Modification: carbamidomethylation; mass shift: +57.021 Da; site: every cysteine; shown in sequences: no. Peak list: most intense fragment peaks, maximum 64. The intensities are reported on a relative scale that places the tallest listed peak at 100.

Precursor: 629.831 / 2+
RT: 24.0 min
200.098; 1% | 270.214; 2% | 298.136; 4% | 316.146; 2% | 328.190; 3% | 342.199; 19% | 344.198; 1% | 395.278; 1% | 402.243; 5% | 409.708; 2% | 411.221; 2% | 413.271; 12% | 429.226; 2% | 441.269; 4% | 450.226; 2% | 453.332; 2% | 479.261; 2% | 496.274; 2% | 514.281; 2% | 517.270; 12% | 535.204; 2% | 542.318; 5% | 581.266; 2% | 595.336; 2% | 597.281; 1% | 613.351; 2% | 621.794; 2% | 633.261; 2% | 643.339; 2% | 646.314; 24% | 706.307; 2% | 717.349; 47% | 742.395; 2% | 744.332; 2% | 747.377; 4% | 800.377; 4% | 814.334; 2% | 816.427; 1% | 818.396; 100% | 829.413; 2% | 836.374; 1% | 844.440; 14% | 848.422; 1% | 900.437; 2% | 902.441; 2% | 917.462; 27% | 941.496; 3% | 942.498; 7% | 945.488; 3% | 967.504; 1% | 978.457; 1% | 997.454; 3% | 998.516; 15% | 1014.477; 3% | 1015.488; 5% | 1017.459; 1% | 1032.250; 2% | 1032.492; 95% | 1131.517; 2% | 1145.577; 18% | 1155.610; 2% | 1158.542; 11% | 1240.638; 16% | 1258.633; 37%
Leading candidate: LLDVTAEDVQR, 99%
PTMs: none
Theoretical neutral mass: 1257.6565 Da
Bond coverage: 8 of 10
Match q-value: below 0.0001
Species: Periconia digitata
Fragment assignments: 298.136 [internal-DVT-H2O] | 316.146 [internal-DVT] | 342.199 [b3] | 402.243 [y3] | 409.708 [y7^2] | 413.271 [a4] | 441.269 [b4] | 450.226 [y8-H2O^2] | 517.270 [y4] | 542.318 [b5] | 595.336 [b6-H2O] | 613.351 [b6] | 646.314 [y5] | 717.349 [y6] | 742.395 [b7] | 800.377 [y7-H2O] | 818.396 [y7] | 900.437 [y8-NH3] | 917.462 [y8] | 1014.477 [y9-H2O] | 1032.492 [y9] | 1145.577 [y10]

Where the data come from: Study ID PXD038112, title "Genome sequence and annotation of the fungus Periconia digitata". Sample: Periconia digitata. Sample details: strain: Y3 (CNCM I-4278); material: mycelium. Proteins were proteolysed with trypsin. Spectra were acquired on timsTOF Pro.